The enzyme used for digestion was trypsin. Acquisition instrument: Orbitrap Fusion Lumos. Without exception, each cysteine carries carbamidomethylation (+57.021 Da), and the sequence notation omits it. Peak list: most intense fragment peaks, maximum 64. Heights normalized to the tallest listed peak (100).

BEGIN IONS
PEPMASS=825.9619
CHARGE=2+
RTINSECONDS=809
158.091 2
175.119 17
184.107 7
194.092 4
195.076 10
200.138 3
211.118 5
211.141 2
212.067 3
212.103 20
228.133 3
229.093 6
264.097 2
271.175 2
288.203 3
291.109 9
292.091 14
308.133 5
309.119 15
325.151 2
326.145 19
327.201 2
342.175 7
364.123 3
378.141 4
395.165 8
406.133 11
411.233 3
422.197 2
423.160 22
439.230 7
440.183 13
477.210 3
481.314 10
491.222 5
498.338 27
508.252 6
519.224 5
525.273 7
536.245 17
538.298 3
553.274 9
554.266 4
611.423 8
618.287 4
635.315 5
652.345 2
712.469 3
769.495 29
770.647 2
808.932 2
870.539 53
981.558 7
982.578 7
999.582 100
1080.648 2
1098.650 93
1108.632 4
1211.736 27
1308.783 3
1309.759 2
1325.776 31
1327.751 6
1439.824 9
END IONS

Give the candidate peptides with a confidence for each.
NPNNLVETGTLPILR (99%)

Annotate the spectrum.
175.119 [y1] | 288.203 [y2] | 498.338 [y4] | 611.423 [y5] | 712.469 [y6] | 769.495 [y7] | 870.539 [y8] | 999.582 [y9] | 1098.650 [y10] | 1211.736 [y11] | 1325.776 [y12] | 1439.824 [y13] | 212.103 [b2] | 326.145 [b3] | 553.274 [b5] | 652.345 [b6] | 158.091 [y1-NH3] | 271.175 [y2-NH3] | 481.314 [y4-NH3] | 1080.648 [y10-H2O] | 194.092 [b2-H2O] | 195.076 [b2-NH3] | 308.133 [b3-H2O] | 309.119 [b3-NH3] | 423.160 [b4-NH3] | 536.245 [b5-NH3] | 635.315 [b6-NH3] | 184.107 [a2] | 200.138 [internal NL-CO] | 228.133 [internal NL] | 229.093 [internal NN] | 327.201 [internal NLV] | 342.175 [internal NNL] | 439.230 [internal PNNL] | 538.298 [internal PNNLV]

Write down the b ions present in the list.
b2, b3, b5 and b6.

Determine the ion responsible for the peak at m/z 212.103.
The ion observed at m/z 212.103 is b2. It represents the first 2 residues (NP), charge 1+.

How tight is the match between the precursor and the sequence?
The m/z calculates to 825.9623, so the error is -0.5 ppm.